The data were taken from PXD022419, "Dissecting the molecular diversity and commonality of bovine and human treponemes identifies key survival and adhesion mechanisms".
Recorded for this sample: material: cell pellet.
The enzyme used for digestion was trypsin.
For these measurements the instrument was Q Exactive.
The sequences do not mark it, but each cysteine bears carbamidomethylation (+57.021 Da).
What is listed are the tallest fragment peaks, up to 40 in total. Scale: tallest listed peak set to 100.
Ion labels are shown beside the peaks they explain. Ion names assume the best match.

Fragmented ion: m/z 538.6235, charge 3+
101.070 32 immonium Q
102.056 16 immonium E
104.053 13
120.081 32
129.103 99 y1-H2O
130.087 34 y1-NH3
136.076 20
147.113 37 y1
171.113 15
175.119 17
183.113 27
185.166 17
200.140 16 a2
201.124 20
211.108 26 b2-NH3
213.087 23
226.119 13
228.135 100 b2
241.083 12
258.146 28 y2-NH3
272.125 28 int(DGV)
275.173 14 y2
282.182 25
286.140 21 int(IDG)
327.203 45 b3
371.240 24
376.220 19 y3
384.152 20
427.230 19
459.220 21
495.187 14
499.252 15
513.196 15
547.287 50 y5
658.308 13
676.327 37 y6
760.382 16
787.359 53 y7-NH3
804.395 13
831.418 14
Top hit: LNVIDGVVQEGNTQK
Probability: 99%
Close rivals: none
PTMs: none
Formula: C68H116N20O25
Share of listed intensity explained: 61%
Protein: Tetratricopeptide repeat protein (HMPREF9195_00650, A0AA87NNT1)
Position in protein: 36-50
Stretches of unproven order: L1-N2, I4-Q9, G11-N12